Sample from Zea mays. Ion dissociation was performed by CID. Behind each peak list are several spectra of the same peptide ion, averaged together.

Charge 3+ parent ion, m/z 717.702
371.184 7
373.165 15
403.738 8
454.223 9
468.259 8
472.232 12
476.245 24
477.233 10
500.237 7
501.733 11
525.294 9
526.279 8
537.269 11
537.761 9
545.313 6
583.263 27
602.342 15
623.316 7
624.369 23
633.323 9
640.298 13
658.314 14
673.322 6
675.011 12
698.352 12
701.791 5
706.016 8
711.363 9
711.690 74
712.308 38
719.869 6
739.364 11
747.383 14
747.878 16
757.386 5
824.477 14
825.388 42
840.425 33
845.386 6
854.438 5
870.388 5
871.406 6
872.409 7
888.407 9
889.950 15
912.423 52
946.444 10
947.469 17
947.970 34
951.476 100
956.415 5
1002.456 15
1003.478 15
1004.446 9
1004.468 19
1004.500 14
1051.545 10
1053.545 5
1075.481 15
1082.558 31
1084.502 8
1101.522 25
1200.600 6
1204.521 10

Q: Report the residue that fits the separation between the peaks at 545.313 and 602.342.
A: The difference is 57.029, which corresponds to glycine (G), residue mass 57.021.

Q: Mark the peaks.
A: 545.313 y5, 602.342 y6, 854.438 y8, 951.476 y9, 476.245 y9^2, 747.383 y14^2, 840.425 y15^2, 889.950 y16^2, 947.469 y17^2, 373.165 b3, 472.232 b4, 658.314 b5, 757.386 b6, 888.407 b7, 1002.456 b8, 501.733 b8^2, 1101.522 b9, 1200.600 b10, 946.444 b17^2, 623.316 y12-H2O^2, 454.223 b4-H2O, 640.298 b5-H2O, 739.364 b6-H2O, 870.388 b7-H2O, 871.406 b7-NH3, 1084.502 b9-NH3, 711.690 prec-H2O^3, 500.237 int. DVWV, 747.878 y14^2 isotope, 947.970 y17^2 isotope

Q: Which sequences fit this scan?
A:
  EKDVWVMNVVPHDGPSTLK, probability 0.99

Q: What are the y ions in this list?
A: y5, y6, y8, y9, y14, y15, y16 and y17.